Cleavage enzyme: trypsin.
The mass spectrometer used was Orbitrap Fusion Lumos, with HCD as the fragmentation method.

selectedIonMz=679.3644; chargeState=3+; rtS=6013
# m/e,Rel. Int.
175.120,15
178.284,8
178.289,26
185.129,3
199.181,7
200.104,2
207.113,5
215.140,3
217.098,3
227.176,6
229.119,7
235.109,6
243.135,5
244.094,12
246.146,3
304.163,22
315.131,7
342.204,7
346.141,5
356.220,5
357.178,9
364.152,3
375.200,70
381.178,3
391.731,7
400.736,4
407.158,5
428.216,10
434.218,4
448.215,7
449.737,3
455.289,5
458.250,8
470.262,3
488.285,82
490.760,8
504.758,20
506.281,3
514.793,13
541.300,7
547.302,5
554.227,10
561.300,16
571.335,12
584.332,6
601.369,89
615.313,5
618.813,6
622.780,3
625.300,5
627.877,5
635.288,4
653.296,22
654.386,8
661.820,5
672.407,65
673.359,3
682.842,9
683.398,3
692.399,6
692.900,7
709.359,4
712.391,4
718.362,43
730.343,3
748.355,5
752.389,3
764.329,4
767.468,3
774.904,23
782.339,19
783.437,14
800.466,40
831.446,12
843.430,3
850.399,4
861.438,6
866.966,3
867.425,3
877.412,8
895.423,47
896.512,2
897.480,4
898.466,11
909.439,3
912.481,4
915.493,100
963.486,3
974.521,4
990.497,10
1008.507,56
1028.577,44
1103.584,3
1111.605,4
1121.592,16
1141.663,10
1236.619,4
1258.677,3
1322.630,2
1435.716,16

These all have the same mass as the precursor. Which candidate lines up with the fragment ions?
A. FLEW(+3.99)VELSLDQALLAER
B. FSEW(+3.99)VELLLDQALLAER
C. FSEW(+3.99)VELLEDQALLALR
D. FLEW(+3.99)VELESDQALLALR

FSEW(+3.99)VELLLDQALLAER (B).

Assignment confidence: highly likely
Marked peaks:
175.120	y1
185.129	internal AL
199.181	internal LL-CO
200.104	internal QA
207.113	a2
215.140	internal EL-CO
217.098	b2-H2O
227.176	internal LL
229.119	internal VE
235.109	b2
243.135	internal EL
244.094	internal DQ
304.163	y2
315.131	internal DQA
342.204	internal VEL
346.141	b3-H2O
356.220	internal ELL
357.178	internal LDQ
364.152	b3
375.200	y3
391.731	y7-H2O 2+
400.736	y7 2+
407.158	internal SEW(+3.99)
428.216	internal LDQA
449.737	y8-NH3 2+
455.289	internal VELL
458.250	y8 2+
470.262	internal LLDQ
488.285	y4
506.281	y9-NH3 2+
514.793	y9 2+
554.227	b4
571.335	y10 2+
601.369	y5
625.300	a5
627.877	y11 2+
635.288	b5-H2O
653.296	b5
672.407	y6
673.359	precursor-H2O 3+
683.398	y12-H2O 2+
692.399	y12 2+
692.900	y12 2+ M+1
764.329	b6-H2O
782.339	b6
783.437	y7-NH3
800.466	y7
867.425	a7
877.412	b7-H2O
895.423	b7
897.480	y8-H2O
898.466	y8-NH3
915.493	y8
990.497	b8-H2O
1008.507	b8
1028.577	y9
1103.584	b9-H2O
1121.592	b9
1141.663	y10
1236.619	b10
1435.716	b12